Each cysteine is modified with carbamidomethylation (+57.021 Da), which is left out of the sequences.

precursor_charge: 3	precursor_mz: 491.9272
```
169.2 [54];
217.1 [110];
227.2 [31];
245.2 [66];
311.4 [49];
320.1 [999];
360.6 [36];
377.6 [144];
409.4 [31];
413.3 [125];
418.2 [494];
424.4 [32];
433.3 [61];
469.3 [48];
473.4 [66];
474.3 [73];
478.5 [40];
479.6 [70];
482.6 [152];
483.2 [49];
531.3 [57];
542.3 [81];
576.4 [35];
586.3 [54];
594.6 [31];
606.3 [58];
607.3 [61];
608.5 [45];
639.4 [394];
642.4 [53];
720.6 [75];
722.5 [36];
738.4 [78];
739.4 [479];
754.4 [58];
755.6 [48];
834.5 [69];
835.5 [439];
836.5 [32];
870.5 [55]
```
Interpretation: IK[Label:13C(6)15N(2)]VEELDPENNR[Label:13C(6)15N(4)] (prob. 0.99)
PTMs: a heavy SILAC label on K2 and a heavy SILAC label on R12
Molecular formula: C49[13C]12H102N12[15N]6O23
Calculated mass: 1472.7590 Da
Error: +0.5 ppm
Matched intensity: 60%
Backbone bonds with an ion: 6 of 11
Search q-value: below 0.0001
Protein match: Small ribosomal subunit protein bS1 (rpsA, Q99U14)
Residues: 156-167
Organism: Staphylococcus aureus
Observed mass: 1472.760 Da
Order taken from the database: I1-E4, N10-R12
Peaks accounted for:
* 320.1 = y5^2
* 377.6 = y6^2
* 413.3 = y3
* 418.2 = b7^2
* 478.5 = b4
* 531.3 = b9^2
* 542.3 = y4
* 607.3 = b5
* 639.4 = y5
* 720.6 = b6
* 754.4 = y6
* 835.5 = b7
* 836.5 = b7 M+1

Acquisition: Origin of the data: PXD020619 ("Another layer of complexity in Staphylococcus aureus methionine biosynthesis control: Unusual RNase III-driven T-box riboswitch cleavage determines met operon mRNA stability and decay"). This one is from Staphylococcus aureus subsp. aureus str. Newman. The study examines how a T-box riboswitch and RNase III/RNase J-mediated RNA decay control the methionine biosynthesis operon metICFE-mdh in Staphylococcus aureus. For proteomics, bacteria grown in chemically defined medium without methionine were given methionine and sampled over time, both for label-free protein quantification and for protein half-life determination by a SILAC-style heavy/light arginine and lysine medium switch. Recorded for this sample: strain: Newman; material: cells; medium: chemically defined medium without methionine; treatment: methionine addition after methionine deprivation; dose: 10 mM methionine. The peptides result from digestion with trypsin. Fragment m/z values are accurate only to about 0.5.